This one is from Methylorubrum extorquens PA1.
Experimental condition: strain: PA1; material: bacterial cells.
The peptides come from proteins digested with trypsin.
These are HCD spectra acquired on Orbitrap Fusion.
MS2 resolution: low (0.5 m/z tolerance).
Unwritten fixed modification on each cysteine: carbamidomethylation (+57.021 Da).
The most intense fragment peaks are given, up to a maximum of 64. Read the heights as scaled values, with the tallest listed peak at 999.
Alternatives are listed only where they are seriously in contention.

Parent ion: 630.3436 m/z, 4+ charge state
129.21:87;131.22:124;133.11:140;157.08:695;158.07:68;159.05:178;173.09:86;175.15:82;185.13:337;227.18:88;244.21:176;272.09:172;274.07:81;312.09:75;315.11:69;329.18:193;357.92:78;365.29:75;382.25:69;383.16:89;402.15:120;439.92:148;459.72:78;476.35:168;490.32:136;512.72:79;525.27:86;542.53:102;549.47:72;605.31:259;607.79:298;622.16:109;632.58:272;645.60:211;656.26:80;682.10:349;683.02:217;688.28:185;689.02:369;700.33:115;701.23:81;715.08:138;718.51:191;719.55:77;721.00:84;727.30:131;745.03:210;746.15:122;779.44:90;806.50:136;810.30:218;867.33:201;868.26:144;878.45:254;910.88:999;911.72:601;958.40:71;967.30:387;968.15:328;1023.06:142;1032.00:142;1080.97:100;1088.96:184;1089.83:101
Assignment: ALSADQLSDELISLKKEQFNLR - very high, 99%
Intensity explained: 33%; Protein: Large ribosomal subunit protein uL29 (rpmC, A0A1S1P9L8); Observed mass: 2517.345 Da; Stretches of unproven order: A1-L2, D5-Q6, D9-E10, L11-K16, E17-Q18, N20-L21
Fragment matches: 175.15 y1 | 402.15 y3 | 549.47 y4 | 806.50 y6 | 745.03 y12++ | 867.33 y14++ | 910.88 y15++ | 967.30 y16++ | 1088.96 y18++ | 185.13 b2 | 272.09 b3 | 244.21 a3 | 315.11 a4 | 157.08 a2 or y1-H2O